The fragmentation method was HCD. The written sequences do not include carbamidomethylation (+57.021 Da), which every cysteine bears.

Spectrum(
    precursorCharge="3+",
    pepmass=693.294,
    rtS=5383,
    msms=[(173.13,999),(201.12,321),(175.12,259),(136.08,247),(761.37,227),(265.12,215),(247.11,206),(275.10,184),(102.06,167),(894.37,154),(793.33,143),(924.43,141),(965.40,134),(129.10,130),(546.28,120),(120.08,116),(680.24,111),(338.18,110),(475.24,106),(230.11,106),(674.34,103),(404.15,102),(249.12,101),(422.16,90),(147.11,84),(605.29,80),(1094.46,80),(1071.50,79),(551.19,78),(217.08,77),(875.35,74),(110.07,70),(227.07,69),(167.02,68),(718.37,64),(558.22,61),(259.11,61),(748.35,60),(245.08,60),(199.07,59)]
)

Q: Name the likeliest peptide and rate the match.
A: SLEDENGDM(ox)FYSQAHYR
Conf.: 99%
Alternatives: none found

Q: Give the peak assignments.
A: {"imm. E": 102.06, "imm. H": 110.07, "imm. F": 120.08, "imm. Y": 136.08, "a2": 173.13, "y1": 175.12, "b2": 201.12, "int ED-CO": 217.08, "int ED-H2O": 227.07, "int ED": 245.08, "y2": 338.18, "y3": 475.24, "y4": 546.28, "y5": 674.34, "y6": 761.37, "y7": 924.43, "y8": 1071.50}